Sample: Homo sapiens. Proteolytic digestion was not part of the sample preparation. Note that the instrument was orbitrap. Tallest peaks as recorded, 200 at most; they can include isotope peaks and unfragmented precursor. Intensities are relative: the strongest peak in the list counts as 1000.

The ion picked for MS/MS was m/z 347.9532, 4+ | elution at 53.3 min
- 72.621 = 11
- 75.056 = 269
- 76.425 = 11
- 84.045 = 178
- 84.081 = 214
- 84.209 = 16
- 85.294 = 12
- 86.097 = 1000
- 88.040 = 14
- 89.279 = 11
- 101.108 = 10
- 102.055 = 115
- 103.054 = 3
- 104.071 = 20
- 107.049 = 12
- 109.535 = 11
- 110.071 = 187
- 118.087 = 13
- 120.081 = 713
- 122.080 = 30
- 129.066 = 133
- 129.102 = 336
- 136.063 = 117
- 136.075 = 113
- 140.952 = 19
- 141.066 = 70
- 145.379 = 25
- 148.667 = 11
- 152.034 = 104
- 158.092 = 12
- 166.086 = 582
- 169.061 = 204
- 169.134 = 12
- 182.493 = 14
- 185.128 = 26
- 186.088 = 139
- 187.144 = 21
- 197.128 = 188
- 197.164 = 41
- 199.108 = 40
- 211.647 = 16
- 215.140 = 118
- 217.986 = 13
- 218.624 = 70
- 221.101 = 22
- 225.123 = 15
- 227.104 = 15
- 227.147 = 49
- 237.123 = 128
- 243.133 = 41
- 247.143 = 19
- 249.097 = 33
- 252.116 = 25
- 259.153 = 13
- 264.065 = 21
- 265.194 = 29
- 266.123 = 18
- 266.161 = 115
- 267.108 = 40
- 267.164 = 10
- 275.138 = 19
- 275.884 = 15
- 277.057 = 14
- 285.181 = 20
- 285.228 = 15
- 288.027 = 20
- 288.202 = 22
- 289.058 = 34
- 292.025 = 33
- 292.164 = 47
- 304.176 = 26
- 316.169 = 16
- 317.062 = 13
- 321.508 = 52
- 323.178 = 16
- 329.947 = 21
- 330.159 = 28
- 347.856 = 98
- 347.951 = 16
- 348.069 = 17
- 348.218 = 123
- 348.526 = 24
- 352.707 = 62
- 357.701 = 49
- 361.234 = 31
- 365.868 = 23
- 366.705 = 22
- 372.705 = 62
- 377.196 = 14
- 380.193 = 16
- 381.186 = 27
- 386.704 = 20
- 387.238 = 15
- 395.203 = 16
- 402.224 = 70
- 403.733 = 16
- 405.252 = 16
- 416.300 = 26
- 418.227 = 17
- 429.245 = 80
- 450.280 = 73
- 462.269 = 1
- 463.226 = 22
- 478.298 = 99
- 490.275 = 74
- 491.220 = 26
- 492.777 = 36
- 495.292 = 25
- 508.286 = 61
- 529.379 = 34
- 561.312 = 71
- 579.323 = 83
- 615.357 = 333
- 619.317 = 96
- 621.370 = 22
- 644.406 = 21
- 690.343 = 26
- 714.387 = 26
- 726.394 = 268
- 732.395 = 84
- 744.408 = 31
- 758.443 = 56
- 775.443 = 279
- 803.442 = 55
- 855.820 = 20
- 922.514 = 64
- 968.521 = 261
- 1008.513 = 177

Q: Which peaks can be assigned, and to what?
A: 288.202 -> y2 | 416.300 -> y3 | 529.379 -> y4 | 265.194 -> y4++ | 644.406 -> y5 | 758.443 -> y6 | 492.777 -> y8++ | 292.164 -> b2 | 405.252 -> b3 | 275.138 -> b2-NH3 | 387.238 -> b3-H2O | 101.108 -> a1 | 347.951 -> precursor++++ | 84.045 -> imm E-H2O | 84.081 -> imm K-NH3 | 86.097 -> imm L/I | 88.040 -> imm D | 102.055 -> imm E | 136.075 -> imm Y

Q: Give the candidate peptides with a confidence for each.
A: KYLPENDLKRL [0.99]

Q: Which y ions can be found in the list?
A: y2, y3, y4, y5, y6 and y8.

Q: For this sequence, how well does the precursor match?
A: The expected m/z is 347.9529, making the error +1.0 ppm.